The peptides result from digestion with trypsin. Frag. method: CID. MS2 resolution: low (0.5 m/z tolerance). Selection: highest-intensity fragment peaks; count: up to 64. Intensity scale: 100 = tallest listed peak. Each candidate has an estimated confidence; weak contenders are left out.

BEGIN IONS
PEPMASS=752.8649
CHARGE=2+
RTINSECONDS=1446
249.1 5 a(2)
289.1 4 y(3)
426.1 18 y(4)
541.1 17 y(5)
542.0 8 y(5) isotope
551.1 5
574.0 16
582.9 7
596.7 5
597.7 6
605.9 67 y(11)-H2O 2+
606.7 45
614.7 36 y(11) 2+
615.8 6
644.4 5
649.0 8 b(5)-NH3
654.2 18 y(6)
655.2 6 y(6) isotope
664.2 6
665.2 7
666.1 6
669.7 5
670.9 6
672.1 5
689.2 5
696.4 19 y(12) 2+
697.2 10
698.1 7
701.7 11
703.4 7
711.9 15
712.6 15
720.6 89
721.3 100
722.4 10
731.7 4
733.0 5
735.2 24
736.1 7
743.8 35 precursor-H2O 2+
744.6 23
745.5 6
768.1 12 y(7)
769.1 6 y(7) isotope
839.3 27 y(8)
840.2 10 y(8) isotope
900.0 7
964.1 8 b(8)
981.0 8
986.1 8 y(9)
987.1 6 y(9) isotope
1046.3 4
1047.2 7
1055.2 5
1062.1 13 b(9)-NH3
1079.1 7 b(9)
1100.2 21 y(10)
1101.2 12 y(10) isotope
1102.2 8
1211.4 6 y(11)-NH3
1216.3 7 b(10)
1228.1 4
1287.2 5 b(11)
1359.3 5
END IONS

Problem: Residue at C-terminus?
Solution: Lysine [K].

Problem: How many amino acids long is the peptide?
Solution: It has 13 residues.

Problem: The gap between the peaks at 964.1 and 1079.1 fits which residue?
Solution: A gap of 115.0 fits aspartate (D), residue mass 115.0.

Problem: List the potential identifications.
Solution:
#1 LYQNM[+15.9949]ANLDHAAK, probability 0.99

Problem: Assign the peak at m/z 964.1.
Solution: m/z 964.1 is identified as b(8), representing the first 8 residues (LYQNMANL), charge 1+.